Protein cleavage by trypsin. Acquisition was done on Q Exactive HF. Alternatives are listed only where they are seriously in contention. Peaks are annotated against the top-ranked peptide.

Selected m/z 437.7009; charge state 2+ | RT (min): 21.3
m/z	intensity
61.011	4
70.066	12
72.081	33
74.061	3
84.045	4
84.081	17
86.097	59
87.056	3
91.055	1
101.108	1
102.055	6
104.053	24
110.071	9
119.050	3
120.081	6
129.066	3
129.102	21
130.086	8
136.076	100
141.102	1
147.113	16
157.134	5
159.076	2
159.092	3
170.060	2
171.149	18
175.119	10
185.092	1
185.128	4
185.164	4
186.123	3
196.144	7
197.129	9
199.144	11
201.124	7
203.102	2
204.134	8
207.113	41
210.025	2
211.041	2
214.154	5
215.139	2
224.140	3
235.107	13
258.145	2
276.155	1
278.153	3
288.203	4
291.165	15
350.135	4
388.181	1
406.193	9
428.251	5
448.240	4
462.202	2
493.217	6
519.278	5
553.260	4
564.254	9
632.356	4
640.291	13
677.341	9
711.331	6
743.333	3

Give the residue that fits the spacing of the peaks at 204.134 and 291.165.
Gap 87.031: serine (S), residue mass 87.032.

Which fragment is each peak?
y1 +K	147.113
y2 +G	204.134
y3 +S	291.165
y4 +D	406.193
y5 +F	553.260
y6 +S	640.291
y7 +A	711.331
b2 +YA	235.107
y1-H2O	129.102
y1-NH3	130.086
y2-H2O	186.123
y4-H2O	388.181
a2	207.113
SFD internal	350.135
immonium K-NH3	84.081
immonium K	101.108
immonium F	120.081
immonium Y	136.076

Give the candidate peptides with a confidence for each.
YASFDSGK
Estimated confidence: 99%
Also possible: none close